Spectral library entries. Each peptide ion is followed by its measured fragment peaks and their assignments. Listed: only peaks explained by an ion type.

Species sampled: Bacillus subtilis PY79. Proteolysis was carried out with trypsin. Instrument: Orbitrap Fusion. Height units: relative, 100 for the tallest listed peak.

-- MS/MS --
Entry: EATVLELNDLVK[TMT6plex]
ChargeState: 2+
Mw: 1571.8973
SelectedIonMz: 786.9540
peak,m/z,相対強度,帰属
1,102.055,7,a1
2,183.077,18,b2-H2O
3,201.087,15,b2
4,230.171,61,tag ion
5,284.125,39,b3-H2O
6,302.135,18,b3
7,314.208,4,internal-TVL
8,342.203,5,internal-VLE
9,343.162,12,internal-LND
10,373.209,3,a4
11,376.277,100,y1
12,383.193,25,b4-H2O
13,401.204,6,b4
14,443.251,3,internal-TVLE
15,472.205,4,internal-ELND
16,475.345,46,y2
17,496.278,5,b5-H2O
18,588.430,42,y3
19,625.320,3,b6-H2O
20,703.457,21,y4
21,800.472,7,y5-NH3
22,817.500,38,y5
23,913.553,3,y6-NH3
24,930.584,30,y6
25,1041.614,6,y7-H2O
26,1042.604,4,y7-NH3
27,1059.626,22,y7
28,1172.710,20,y8
Match confidence: 99%

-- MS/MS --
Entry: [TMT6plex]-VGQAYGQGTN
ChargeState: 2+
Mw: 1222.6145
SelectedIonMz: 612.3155
peak,m/z,相対強度,帰属
1,101.071,4,Q immonium
2,133.061,26,y1
3,136.076,35,Y immonium
4,216.099,4,y2-H2O
5,217.083,5,y2-NH3
6,230.171,62,tag ion
7,234.109,8,y2
8,273.120,15,y3-H2O
9,301.245,10,a1
10,329.240,15,b1
11,386.261,15,b2
12,486.325,14,a3
13,514.320,71,b3
14,557.362,29,a4
15,568.333,3,b4-NH3
16,585.357,100,b4
17,720.425,30,a5
18,748.421,44,b5
19,805.443,35,b6
20,905.506,12,a7
21,933.501,16,b7
22,972.511,4,b8-H2O
23,990.521,11,b8
Match confidence: 99%

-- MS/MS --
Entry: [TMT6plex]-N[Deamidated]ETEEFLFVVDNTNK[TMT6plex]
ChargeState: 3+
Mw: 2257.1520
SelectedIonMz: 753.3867
peak,m/z,相対強度,帰属
1,102.055,10,E immonium
2,120.081,54,F immonium
3,230.171,42,tag ion
4,233.165,2,internal-FL-CO
5,241.082,2,internal-EE-H2O
6,247.145,3,internal-FV
7,259.093,3,internal-EE
8,261.160,3,internal-FL
9,329.146,2,internal-VDN
10,345.198,12,b1
11,376.277,43,y1
12,473.294,3,y2-NH3
13,474.241,4,b2
14,490.320,19,y2
15,575.290,3,b3
16,591.368,10,y3
17,676.339,2,a4
18,686.322,5,b4-H2O
19,687.405,3,y4-H2O
20,688.387,7,y4-NH3
21,704.333,17,b4
22,705.413,16,y4
23,802.428,5,y5-H2O
24,803.415,12,y5-NH3
25,805.381,7,a5
26,815.364,2,b5-H2O
27,820.441,25,y5
28,833.376,98,b5
29,901.495,3,y6-H2O
30,902.484,9,y6-NH3
31,919.510,19,y6
32,952.450,17,a6
33,980.445,100,b6
34,1001.552,4,y7-NH3
35,1018.577,7,y7
36,1065.533,9,a7
37,1093.529,52,b7
38,1165.654,2,y8
39,1212.601,4,a8
40,1240.599,15,b8
Match confidence: 99%